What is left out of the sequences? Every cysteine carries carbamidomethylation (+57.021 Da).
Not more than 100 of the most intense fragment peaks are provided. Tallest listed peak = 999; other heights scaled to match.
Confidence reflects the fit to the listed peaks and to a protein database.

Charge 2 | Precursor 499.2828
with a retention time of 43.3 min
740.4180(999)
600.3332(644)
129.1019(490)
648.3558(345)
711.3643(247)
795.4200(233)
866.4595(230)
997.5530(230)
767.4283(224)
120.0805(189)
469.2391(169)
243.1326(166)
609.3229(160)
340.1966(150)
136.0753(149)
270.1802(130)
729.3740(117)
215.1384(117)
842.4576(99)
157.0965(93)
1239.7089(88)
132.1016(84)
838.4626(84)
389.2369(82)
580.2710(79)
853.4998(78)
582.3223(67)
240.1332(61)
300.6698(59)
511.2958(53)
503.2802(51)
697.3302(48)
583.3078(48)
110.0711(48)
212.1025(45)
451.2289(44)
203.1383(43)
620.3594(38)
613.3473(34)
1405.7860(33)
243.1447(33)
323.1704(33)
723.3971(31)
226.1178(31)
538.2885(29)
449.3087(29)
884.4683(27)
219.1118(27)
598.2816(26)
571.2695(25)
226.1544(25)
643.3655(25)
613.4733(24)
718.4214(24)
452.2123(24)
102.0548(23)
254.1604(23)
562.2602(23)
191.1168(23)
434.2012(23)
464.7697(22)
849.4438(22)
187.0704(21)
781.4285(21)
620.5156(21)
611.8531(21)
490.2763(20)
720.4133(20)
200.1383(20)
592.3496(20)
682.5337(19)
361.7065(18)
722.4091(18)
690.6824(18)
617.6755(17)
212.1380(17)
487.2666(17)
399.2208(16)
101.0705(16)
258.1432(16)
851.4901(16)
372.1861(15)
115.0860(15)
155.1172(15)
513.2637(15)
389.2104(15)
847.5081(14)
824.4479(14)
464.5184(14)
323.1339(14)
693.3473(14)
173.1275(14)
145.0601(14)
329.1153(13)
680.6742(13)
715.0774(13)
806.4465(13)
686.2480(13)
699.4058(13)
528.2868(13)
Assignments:
y1 +L	132.10
y2 +A	203.14
y4 +HF	487.27
y5 +R	643.37
y6 +P	740.42
y7 +I	853.50
b2 +GS	145.06
b3 +I	258.14
b5 +PR	511.30
b6 +H	648.36
b7 +F	795.42
b8 +A	866.46
y6-17	723.40
b3-18	240.13
b7-18^2	389.21
a6	620.36
a7	767.43
a8	838.46
precursor-18^2	490.28
precursor	997.55
PRHF internal	538.29
PRHFA internal	609.32
imm. H	110.07
imm. F	120.08
First choice: GSIPRHFAL
Match confidence: confident, 99%
Modifications: none
Chemical formula: C46H72N14O11
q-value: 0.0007
Precursor neutral mass: 996.551 Da
Order taken from the database: G1-S2
Probable second peptide in the scan: GVIEPNKEL/2 at m/z 499.78, with b2 157.10, b3 270.18, y3 389.24, b4 399.22, y4 503.28, y5 600.33, y6 729.37, y7 842.46

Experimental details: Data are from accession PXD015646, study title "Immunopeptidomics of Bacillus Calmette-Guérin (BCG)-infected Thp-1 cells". No protease was added before measurement. Instrument of acquisition: Orbitrap Fusion Lumos.